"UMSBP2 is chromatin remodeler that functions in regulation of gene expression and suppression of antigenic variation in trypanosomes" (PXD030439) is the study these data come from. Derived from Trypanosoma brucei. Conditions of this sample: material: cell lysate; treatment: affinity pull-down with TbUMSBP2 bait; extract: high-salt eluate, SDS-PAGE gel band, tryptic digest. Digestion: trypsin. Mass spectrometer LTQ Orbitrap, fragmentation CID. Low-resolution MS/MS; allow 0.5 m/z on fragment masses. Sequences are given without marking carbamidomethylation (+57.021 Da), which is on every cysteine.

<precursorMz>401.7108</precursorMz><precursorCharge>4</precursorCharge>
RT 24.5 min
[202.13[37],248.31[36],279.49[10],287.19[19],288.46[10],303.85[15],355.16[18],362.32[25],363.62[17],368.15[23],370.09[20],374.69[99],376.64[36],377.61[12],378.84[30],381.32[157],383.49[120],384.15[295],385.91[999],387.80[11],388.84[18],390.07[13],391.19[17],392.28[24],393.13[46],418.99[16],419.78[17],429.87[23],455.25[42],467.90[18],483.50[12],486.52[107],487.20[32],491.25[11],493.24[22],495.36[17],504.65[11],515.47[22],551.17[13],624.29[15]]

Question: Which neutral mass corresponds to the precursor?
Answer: 1602.814 Da; that is (m/z − 1.00728) times 4.

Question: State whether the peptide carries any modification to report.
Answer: Yes, it has oxidation on M1.

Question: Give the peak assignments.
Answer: y4^2 = 248.31, y6^2 = 362.32, y10^3 = 384.15, b4 = 455.25, y13^3 = 486.52

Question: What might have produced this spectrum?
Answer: M[+15.9949]GLHPSEIVEGYKK
Confidence: 99%
Close rivals: n/a